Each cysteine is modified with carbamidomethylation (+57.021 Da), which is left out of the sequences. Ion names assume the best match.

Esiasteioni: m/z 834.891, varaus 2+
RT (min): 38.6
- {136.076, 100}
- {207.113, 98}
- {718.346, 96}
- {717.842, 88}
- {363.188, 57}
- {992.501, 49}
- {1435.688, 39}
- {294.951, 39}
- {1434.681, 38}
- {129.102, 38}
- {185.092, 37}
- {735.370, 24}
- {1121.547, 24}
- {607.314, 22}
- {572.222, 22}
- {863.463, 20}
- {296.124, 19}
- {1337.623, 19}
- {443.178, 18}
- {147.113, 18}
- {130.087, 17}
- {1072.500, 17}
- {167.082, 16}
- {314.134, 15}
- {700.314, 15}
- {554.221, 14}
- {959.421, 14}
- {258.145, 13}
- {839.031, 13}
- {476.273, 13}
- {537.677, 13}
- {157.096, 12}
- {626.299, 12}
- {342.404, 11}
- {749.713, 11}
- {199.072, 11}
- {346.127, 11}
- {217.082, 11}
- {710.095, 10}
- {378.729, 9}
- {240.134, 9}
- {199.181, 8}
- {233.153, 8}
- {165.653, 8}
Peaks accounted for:
- y1 +K, 147.113
- y3 +SE, 363.188
- y4 +L, 476.273
- y5 +M, 607.314
- y6 +Q, 735.370
- y7 +K, 863.463
- y8 +E, 992.501
- y9 +E, 1121.547
- y11 +SE, 1337.623
- y12 +P, 1434.681
- y12++, 717.842
- y1-H2O, 129.102
- y1-NH3, 130.087
- y2-H2O, 258.145
- y6-NH3, 718.346
- a2, 207.113
- int(PS-CO), 157.096
- int(PS-H2O), 167.082
- int(PS), 185.092
- int(SE-H2O), 199.072
- int(SE), 217.082
- int(PSE-H2O), 296.124
- int(PSE), 314.134
- int(SEE), 346.127
- int(PSEE), 443.178
- int(PSEEE), 572.222
- int(PSEEEK), 700.314
- imm Y, 136.076
- y12 13C, 1435.688
Peptide call: AYPSEEEKQMLSEK
Probability: 0.99
Also possible: -
Chemical formula: C71H113N17O27S | Theoretical neutral mass: 1667.7713 Da | Backbone bonds with an ion: 10 of 13 | Neutral mass: 1667.767 Da | Residues whose order the peaks leave open: A1-Y2, S4-E5, S12-E13

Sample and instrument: In terms of species, the sample is from Homo sapiens. Digestion of the proteins employed trypsin. MS2 fragmentation method: HCD.